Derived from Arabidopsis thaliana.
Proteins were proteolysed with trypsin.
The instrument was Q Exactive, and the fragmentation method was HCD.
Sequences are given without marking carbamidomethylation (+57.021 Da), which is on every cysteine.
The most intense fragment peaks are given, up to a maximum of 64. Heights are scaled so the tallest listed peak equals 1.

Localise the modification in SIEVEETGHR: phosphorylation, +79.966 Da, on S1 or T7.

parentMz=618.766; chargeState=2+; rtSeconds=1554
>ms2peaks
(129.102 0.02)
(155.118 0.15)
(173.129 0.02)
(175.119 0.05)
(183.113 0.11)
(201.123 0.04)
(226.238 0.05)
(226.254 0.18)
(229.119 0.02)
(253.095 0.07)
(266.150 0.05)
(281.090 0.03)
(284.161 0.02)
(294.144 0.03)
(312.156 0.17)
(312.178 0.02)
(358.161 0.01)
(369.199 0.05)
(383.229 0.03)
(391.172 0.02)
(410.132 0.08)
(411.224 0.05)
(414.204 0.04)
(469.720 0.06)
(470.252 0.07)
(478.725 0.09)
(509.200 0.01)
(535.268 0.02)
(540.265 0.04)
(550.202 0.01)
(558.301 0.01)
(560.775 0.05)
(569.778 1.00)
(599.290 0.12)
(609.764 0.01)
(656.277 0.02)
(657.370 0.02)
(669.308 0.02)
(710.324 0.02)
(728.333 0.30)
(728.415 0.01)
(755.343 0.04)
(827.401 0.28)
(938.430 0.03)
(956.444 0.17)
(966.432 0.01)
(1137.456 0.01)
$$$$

y6 at 728.333, y7 at 827.401 and y8 at 956.444 can be matched with the modification on S1, but not with it on T7. The position is S1, as in S(+79.97)IEVEETGHR.

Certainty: 99%
Labelled peaks: 569.78 precursor-H3PO4²⁺ | 728.33 y6 | 827.40 y7 | 312.16 b3-H3PO4 | 956.44 y8 | 599.29 y5 | 183.11 b2-H3PO4 | 478.73 y8²⁺ | 410.13 b3 | 253.10 a2 | 470.25 y4 | 469.72 y8-H2O²⁺ | 175.12 y1 | 369.20 y3 | 411.22 b4-H3PO4 | 414.20 y7²⁺ | 540.27 b5-H3PO4 | 201.12 internal EV-CO | 938.43 y8-H2O | 281.09 b2 | 710.32 y6-H2O | 535.27 y9²⁺ | 312.18 y2 | 229.12 internal EV | 669.31 b6-H3PO4 | 609.76 precursor-H2O²⁺ | 358.16 internal EVE | 509.20 b4